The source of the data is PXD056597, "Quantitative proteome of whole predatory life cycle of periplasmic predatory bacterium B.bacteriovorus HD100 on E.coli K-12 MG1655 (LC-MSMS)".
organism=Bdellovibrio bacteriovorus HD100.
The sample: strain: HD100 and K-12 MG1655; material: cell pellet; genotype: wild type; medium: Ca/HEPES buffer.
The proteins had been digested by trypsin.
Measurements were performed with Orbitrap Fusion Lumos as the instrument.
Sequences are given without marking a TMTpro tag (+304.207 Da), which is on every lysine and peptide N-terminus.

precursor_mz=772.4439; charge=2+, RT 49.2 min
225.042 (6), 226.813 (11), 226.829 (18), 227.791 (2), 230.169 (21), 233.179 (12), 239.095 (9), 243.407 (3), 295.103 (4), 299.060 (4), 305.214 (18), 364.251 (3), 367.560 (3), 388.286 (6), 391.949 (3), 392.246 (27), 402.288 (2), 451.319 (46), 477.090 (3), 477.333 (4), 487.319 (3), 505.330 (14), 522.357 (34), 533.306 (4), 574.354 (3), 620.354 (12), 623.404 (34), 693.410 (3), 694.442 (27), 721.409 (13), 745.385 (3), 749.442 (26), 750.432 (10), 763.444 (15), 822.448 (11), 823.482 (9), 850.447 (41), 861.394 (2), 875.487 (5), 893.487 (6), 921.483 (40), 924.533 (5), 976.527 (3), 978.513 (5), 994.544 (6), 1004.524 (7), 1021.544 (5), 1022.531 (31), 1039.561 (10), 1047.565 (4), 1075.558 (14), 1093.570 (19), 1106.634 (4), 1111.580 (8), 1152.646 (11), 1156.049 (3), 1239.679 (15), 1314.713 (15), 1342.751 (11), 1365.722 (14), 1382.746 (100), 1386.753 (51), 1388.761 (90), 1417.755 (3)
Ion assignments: 451.319 is y1 +K, 522.357 is y2 +A, 623.404 is y3 +T, 694.442 is y4 +A, 823.482 is y5 +E, 924.533 is y6 +T, 1152.646 is y8 +EV, 392.246 is b1 +S, 620.354 is b3 +EV, 721.409 is b4 +T, 850.447 is b5 +E, 921.483 is b6 +A, 1022.531 is b7 +T, 1093.570 is b8 +A, 505.330 is y2-NH3, 1004.524 is b7-H2O, 1075.558 is b8-H2O, 364.251 is a1, 693.410 is a4, 822.448 is a5, 893.487 is a6, 763.444 is prec-H2O^2, 305.214 is whole tag
Possible identities:
#1 SEVTEATAK | 60%
#2 ESVTEATAK | 15%
#3 something unlisted | 25%
Two adjacent residues could be the other way round.
Precursor neutral mass: 1542.873 Da